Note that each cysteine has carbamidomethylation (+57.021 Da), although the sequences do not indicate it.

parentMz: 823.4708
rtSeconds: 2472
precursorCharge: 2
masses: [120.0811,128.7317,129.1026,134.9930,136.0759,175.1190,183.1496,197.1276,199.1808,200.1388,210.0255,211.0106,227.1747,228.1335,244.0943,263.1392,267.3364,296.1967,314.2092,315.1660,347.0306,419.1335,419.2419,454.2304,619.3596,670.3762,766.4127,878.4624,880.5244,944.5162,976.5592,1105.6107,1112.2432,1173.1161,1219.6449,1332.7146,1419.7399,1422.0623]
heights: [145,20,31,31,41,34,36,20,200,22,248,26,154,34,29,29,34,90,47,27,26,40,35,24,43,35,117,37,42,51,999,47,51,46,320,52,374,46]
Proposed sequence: LISINEPIFSLRPF [high, 99%]
Elemental formula: C79H124N18O20
Error: +1.9 ppm
Share of listed intensity explained: 78%
Cleavages seen: 9 of 13
From protein: C2 domain containing protein (ACA1_077030, L8GL98)
Taxon: Acanthamoeba castellanii
Precursor neutral mass: 1644.927 Da
Matched peaks: {"120.0811": "imm(F)", "199.1808": "a2", "200.1388": "internal IN-CO", "227.1747": "b2", "228.1335": "internal IN", "244.0943": "internal NE", "263.1392": "y2", "296.1967": "b3-H2O", "314.2092": "b3", "315.1660": "internal SIN", "419.2419": "y3", "454.2304": "internal INEP", "619.3596": "y5", "670.3762": "b6", "766.4127": "y6", "880.5244": "b8", "976.5592": "y8", "1105.6107": "y9", "1219.6449": "y10", "1332.7146": "y11", "1419.7399": "y12"}

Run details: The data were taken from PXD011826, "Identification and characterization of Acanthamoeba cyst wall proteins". Taxonomy: Acanthamoeba castellanii str. Neff. Proteomic identification of cyst wall proteins of Acanthamoeba castellanii from purified mature cyst walls. Biological replicates were digested in solution or in gel with trypsin or chymotrypsin and analysed by LC-MS/MS to identify lectin families. Cysts bead-beaten, cyst walls purified on Percoll gradient and membrane filtration, reduced, alkylated, trypsin or chymotrypsin digestion; C18 nanoUPLC, 2-40% ACN gradient 40 or 90 min, Q Exactive or Q Exactive HF, data-dependent. Conditions of this sample: strain: Neff; material: purified mature cyst walls. The protease used was trypsin.